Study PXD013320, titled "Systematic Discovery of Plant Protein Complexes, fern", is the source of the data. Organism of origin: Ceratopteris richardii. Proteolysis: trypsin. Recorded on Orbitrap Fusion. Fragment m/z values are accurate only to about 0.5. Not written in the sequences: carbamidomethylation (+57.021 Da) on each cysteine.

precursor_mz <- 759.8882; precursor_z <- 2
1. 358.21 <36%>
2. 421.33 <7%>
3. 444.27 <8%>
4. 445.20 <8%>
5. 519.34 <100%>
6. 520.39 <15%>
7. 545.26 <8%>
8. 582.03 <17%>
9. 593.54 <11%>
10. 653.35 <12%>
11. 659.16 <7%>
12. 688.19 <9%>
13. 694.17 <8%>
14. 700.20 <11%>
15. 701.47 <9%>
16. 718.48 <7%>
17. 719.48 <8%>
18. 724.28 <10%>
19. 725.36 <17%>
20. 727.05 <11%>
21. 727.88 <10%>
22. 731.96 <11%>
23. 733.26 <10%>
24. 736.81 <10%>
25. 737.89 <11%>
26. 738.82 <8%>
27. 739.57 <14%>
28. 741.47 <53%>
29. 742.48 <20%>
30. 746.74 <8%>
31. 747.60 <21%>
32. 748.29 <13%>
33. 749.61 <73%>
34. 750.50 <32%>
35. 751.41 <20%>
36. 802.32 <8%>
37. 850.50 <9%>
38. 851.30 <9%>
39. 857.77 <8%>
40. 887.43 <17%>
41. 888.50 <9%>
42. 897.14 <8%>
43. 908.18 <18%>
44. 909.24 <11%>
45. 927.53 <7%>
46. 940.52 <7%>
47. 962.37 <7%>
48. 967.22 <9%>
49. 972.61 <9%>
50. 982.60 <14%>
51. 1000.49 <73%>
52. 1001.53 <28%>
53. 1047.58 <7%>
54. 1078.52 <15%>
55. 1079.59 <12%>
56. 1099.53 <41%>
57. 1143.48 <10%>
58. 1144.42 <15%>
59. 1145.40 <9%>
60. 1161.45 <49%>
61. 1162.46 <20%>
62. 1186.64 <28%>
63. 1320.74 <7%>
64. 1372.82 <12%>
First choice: VVELSDDEIPFQK, probable
PTMs: none
Elemental formula: C68H107N15O24
Theoretical neutral mass: 1517.7613 Da
Mass error: +0.3 ppm
Bond coverage: 5 of 12
Protein: Protein translocase subunit SecA (KP509_02G067600, A0A8T2V6N6)
Position in protein: 610-622
Species: Ceratopteris richardii
Annotation: 519.34 -> y_4; 520.39 -> y_4 M+1; 887.43 -> b_8; 888.50 -> b_8 M+1; 982.60 -> b_9-H2O; 1000.49 -> b_9; 1001.53 -> b_9 M+1; 1078.52 -> y_9; 1320.74 -> y_11; 1372.82 -> b_12